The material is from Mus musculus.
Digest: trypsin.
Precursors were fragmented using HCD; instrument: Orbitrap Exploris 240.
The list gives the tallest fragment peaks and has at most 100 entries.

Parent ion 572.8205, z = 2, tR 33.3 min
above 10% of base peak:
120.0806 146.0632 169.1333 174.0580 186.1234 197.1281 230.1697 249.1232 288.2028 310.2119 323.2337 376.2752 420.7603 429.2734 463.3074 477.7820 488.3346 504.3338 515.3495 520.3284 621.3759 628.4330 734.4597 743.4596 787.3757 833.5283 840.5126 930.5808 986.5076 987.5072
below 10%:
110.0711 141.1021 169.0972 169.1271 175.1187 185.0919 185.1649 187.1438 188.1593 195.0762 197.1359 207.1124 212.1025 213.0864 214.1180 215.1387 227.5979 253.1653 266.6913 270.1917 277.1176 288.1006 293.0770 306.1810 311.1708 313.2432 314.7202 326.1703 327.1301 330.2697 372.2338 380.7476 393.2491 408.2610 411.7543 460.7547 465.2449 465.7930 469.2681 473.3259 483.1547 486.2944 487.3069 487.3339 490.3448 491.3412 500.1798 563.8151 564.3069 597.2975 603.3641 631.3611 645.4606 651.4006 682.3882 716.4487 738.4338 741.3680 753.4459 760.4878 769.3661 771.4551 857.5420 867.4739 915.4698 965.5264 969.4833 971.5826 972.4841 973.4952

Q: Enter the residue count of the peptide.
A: The peptide is 7 residues long.

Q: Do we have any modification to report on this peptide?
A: Yes. The peptide carries the following: acetylation on the N-terminus and a TMT 6/10/11-plex tag on K7.

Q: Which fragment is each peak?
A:
376.2752,y1
645.4606,y3
760.4878,y4
380.7476,y4^2
857.5420,y5
429.2734,y5^2
971.5826,y6
486.2944,y6^2
174.0580,b1
288.1006,b2
500.1798,b4
769.3661,b6
515.3495,y2-NH3
628.4330,y3-NH3
743.4596,y4-NH3
372.2338,y4-NH3^2
840.5126,y5-NH3
420.7603,y5-NH3^2
477.7820,y6-NH3^2
483.1547,b4-NH3
146.0632,a1
741.3680,a6
563.8151,precursor-H2O^2
564.3069,precursor-NH3^2
230.1697,intact tag

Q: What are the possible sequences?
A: (+42.01)-MNPDLRK(+229.16) (confidence 99%)

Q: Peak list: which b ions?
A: b1, b2, b4 and b6.

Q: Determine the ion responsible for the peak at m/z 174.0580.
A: What appears at m/z 174.0580 is b1, namely the first residue (M), charge 1+.

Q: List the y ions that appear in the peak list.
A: y1, y3, y4, y5 and y6.